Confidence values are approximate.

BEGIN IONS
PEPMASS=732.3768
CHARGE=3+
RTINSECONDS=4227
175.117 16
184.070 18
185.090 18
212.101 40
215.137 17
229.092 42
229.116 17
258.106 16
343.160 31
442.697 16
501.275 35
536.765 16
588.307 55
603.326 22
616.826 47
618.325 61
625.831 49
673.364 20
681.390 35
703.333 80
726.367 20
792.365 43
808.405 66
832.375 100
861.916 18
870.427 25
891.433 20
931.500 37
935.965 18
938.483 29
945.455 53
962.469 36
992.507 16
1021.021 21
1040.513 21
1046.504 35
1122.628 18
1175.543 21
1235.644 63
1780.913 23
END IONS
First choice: [+57.0215]-PGIDKLPIEETLEDSPQTR (prob. 65%)
Neutral mass: 2194.109 Da
Fragment ions: y1 (175.117), int(SP) (185.090), b2 (212.101), int(TL) (215.137), int(ID) (229.116), y4 (501.275), y5 (588.307), b11-H2O++ (616.826), b11++ (625.831), b12-H2O++ (673.364), b6 (681.390), y6 (703.333), precursor-H2O+++ (726.367), y7 (832.375), y16++ (935.965), y8 (945.455), y17++ (992.507), y18++ (1021.021), y9 (1046.504), y10 (1175.543)

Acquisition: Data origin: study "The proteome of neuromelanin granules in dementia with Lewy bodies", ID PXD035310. The sample comes from Homo sapiens. Digestion enzyme: trypsin. MS/MS on Orbitrap Fusion Lumos, fragmentation by HCD.